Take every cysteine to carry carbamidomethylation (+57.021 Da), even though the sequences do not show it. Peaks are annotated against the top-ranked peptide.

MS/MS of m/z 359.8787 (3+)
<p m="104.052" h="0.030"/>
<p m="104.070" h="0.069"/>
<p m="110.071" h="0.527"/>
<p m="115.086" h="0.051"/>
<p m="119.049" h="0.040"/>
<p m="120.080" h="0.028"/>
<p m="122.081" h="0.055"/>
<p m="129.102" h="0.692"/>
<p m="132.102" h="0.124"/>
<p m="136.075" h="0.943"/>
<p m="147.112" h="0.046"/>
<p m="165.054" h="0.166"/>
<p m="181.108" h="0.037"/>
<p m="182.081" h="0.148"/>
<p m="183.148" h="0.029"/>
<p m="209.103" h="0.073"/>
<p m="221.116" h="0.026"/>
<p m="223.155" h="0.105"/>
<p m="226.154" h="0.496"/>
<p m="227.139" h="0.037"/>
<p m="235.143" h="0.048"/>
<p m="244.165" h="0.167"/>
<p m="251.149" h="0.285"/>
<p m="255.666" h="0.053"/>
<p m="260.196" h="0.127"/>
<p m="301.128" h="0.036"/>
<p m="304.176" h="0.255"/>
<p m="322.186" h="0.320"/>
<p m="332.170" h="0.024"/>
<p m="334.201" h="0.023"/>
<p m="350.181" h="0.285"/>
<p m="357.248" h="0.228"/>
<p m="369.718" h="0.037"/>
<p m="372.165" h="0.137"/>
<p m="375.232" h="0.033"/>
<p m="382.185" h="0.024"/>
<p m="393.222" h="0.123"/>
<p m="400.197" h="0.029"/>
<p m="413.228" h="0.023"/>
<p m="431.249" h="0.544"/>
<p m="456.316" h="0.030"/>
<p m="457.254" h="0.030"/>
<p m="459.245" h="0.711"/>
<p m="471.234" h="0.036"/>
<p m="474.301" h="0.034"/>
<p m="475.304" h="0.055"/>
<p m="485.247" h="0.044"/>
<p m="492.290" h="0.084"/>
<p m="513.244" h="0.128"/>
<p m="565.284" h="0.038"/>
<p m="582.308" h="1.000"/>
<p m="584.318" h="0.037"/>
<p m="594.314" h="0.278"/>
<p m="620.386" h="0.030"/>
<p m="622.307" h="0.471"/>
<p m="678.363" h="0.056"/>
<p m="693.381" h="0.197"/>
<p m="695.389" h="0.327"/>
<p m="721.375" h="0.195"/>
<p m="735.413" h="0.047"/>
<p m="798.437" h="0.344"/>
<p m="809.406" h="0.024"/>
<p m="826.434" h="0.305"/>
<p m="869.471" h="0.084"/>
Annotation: [(132.102, "y(1) +I"), (260.196, "y(2) +K"), (357.248, "y(3) +P"), (456.316, "y(4) +V"), (251.149, "b(2) +HL"), (322.186, "b(3) +A"), (459.245, "b(4) +H"), (622.307, "b(5) +Y"), (721.375, "b(6) +V"), (304.176, "b(3)-18"), (223.155, "a(2)"), (431.249, "a(4)"), (594.314, "a(5)"), (693.381, "a(6)"), (372.165, "int AHY"), (400.197, "int HYV"), (471.234, "int AHYV"), (485.247, "int LAHY"), (110.071, "H immonium"), (136.075, "Y immonium")]
Rank 1: HLAHYVPKI (0.99)
Modifications: none
Chemical formula: C52H80N14O11
Mass error: +1.1 ppm
Explained intensity: 50%
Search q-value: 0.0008

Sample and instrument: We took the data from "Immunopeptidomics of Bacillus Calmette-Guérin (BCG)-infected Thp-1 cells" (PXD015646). No protease was used to prepare these peptides. Data were collected on Orbitrap Fusion Lumos.